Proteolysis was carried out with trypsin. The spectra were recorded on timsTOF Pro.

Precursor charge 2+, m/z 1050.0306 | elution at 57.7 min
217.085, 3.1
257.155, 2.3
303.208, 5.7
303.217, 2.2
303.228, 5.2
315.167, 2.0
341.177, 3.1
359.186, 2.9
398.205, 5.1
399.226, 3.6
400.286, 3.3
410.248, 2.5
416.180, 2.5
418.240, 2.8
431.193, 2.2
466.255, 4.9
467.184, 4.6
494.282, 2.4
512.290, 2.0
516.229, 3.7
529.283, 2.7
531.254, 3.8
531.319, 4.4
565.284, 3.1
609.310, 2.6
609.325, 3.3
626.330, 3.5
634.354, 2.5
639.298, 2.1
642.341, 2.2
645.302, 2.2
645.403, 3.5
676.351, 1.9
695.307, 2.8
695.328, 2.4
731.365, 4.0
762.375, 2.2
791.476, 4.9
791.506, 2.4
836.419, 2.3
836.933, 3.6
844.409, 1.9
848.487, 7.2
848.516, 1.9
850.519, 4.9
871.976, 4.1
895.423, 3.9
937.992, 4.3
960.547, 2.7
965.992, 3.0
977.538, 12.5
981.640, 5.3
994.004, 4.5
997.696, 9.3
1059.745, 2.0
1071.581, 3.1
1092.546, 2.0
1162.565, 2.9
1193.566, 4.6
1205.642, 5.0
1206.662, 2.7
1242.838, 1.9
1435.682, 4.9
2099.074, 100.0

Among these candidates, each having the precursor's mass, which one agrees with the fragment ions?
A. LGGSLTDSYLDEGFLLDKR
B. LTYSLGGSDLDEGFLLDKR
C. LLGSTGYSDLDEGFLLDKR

A. Tally of matched b and y ions: 10 for A, 7 for B and 7 for C.

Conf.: 99%
Assignments: precursor (2099.074) | y8 (977.538) | y7 (848.487) | y10 (1205.642) | y6 (791.476) | y4 (531.319) | b8 (731.365) | y3 (418.240) | y14++ (836.419) | y2 (303.217) | b4 (315.167) | y11-NH3++ (676.351)